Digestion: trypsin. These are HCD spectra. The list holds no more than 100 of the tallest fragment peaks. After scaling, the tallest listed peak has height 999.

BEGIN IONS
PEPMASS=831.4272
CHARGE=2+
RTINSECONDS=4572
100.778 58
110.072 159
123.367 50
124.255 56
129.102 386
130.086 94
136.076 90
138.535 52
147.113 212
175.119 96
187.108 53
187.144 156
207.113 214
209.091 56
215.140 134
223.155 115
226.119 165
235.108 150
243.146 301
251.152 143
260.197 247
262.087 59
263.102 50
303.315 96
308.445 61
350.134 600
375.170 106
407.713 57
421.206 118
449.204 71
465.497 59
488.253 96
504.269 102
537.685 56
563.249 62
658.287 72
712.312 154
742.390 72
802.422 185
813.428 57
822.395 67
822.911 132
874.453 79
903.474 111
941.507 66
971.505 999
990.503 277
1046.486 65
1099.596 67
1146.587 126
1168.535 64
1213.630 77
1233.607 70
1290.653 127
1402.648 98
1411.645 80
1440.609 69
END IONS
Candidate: SFDVNKPGAEIEDLK [0.99]
Modified residues: none
Calculated monoisotopic mass: 1660.8308 Da
Explained intensity: 55%
Neutral mass: 1660.840 Da
Order taken from the database: S1-F2, G8-I11, E12-D13
Fragment matches:
129.102,y_1-H2O
130.086,y_1-NH3
147.113,y_1
207.113,a_2
226.119,int. PGA
235.108,b_2
243.146,int. NK
260.197,y_2
263.102,int. FD
350.134,b_3
421.206,a_4
449.204,b_4
504.269,y_4
563.249,b_5
822.911,precursor-NH3(2+)
874.453,y_8
971.505,y_9
1099.596,y_10
1213.630,y_11
1402.648,b_13